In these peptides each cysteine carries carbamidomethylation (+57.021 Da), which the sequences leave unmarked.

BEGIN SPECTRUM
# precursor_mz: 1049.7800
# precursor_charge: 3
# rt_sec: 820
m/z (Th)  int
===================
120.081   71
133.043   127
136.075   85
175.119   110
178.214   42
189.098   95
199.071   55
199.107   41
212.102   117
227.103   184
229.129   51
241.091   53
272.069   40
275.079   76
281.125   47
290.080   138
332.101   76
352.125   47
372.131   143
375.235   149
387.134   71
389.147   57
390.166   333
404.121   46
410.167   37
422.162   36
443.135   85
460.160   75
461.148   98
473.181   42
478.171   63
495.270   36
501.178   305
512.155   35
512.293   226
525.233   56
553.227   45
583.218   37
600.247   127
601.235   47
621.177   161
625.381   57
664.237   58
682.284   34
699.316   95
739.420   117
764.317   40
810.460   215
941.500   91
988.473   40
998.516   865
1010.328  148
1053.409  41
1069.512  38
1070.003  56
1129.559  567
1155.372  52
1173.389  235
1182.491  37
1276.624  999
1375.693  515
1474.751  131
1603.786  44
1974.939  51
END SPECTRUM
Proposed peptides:
#1 GGGCECPEYYPNCEVVFMGMANIHSIR (confidence 0.99)
PTMs: only the fixed ones; Explained intensity: 86%; Cleavages seen: 18 of 26; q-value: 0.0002
Matched peaks:
| m/z | ion |
|---|---|
| 120.081 | immonium F |
| 133.043 | immonium C(cam) |
| 136.075 | immonium Y |
| 175.119 | y(1) |
| 199.107 | PE-CO internal |
| 212.102 | PN internal |
| 227.103 | PE internal |
| 272.069 | CE-H2O internal |
| 275.079 | NC internal |
| 290.080 | CE internal |
| 332.101 | b(4) |
| 372.131 | PNC internal |
| 375.235 | y(3) |
| 387.134 | ECP internal |
| 389.147 | CEV internal |
| 390.166 | PEY internal |
| 404.121 | NCE internal |
| 443.135 | b(5)-H2O |
| 461.148 | b(5) |
| 495.270 | y(4)-NH3 |
| 501.178 | PNCE internal |
| 512.293 | y(4) |
| 553.227 | PEYY internal |
| 600.247 | PNCEV internal |
| 621.177 | b(6) |
| 625.381 | y(5) |
| 699.316 | PNCEVV internal |
| 739.420 | y(6) |
| 810.460 | y(7) |
| 941.500 | y(8) |
| 998.516 | y(9) |
| 1010.328 | b(9) |
| 1069.512 | y(18)++ |
| 1129.559 | y(10) |
| 1155.372 | b(10)-H2O |
| 1173.389 | b(10) |
| 1276.624 | y(11) |
| 1375.693 | y(12) |
| 1474.751 | y(13) |
| 1603.786 | y(14) |
| 1974.939 | y(17) |

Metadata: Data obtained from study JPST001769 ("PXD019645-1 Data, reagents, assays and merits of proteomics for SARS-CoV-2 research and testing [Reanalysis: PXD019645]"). Proteolysis: trypsin. Spectra from Orbitrap Fusion Lumos.